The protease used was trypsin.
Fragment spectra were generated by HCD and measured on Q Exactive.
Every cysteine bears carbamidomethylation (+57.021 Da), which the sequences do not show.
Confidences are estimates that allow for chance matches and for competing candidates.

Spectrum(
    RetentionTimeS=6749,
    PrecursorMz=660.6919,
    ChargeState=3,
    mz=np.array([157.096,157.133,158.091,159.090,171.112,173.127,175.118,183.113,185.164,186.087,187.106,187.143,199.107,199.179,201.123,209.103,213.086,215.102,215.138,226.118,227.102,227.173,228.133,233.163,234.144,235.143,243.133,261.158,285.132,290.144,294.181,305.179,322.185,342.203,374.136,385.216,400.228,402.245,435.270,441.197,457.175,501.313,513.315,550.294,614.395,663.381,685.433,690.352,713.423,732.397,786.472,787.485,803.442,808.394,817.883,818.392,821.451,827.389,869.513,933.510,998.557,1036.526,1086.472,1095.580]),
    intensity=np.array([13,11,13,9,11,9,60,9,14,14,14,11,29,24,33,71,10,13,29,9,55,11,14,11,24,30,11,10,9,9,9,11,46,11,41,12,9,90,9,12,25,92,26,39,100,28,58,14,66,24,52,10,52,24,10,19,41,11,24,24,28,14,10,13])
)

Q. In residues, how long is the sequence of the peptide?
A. 19 residues.

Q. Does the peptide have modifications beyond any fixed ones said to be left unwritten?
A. Yes. What should be reported: oxidation on M11.

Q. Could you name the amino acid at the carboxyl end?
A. R (arginine).

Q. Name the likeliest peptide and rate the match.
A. AHLLDLSAPEM[+15.9949]TALVGGLR
Chance of being right: 0.99

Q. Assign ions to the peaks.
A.
internal VG	157.10
y1-NH3	158.09
internal GL	171.11
internal LS-CO	173.13
y1	175.12
internal LS-H2O	183.11
internal PE-CO	199.11
internal LL-CO	199.18
internal LS	201.12
b2	209.10
internal PE	227.10
internal LL	227.17
internal GGL	228.13
b3	322.19
internal LLD	342.20
internal PEM[+15.9949]	374.14
y4-NH3	385.22
y4	402.25
b4	435.27
y5	501.31
b5	550.29
y6	614.40
b6	663.38
y7	685.43
b7-H2O	732.40
y8	786.47
b8-H2O	803.44
b8	821.45
y9-CH4SO	869.51
y9	933.51
y10-CH4SO	998.56

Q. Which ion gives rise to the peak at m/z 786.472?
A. At m/z 786.472 the ion is y8, which denotes the last 8 residues (TALVGGLR), charge 1+.

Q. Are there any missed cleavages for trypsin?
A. No missed cleavages.

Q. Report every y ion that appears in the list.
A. y1, y4, y5, y6, y7, y8 and y9.